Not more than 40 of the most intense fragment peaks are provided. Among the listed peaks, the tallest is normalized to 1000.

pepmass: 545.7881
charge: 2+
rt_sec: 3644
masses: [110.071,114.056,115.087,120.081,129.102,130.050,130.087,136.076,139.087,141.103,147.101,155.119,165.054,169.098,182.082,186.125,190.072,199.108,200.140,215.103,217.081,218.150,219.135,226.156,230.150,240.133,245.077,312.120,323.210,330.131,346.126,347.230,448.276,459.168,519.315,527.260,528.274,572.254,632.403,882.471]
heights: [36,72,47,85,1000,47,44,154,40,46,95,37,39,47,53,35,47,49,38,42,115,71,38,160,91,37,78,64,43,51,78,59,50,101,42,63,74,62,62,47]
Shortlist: {"(+42.01)-ATDELATKLS": "99%"}
PTMs: acetylation on the N-terminus | Molecular formula: C46H79N11O19 | Monoisotopic mass: 1089.5554 Da | Mass error: +5.8 ppm | Bonds covered: 8 of 9 | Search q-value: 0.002 | Protein match: EF-hand domain-containing protein D2 (EFHD2, Q96C19) | Protein positions: 2-11 | Organism: Homo sapiens | Neutral mass: 1089.562 Da | Order not fixed by the main ion series: L9-S10
Marked peaks:
m/z 114.056: b1
m/z 215.103: b2
m/z 219.135: y2
m/z 312.120: b3-H2O
m/z 330.131: b3
m/z 347.230: y3
m/z 448.276: y4
m/z 459.168: b4
m/z 519.315: y5
m/z 572.254: b5
m/z 632.403: y6

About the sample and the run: Sample species: Homo sapiens. The sample: strain: BT245; material: cells; genotype: H3K27M knockout (mutant H3F3A allele disrupted); health: diffuse midline glioma, H3K27-altered; treatment: untreated; medium: tumour stem medium; extract: HLA class I immunoprecipitation (W6/32). Protease treatment was omitted before the peptides were measured. MS2 spectra: HCD, acquired on Orbitrap Exploris 480.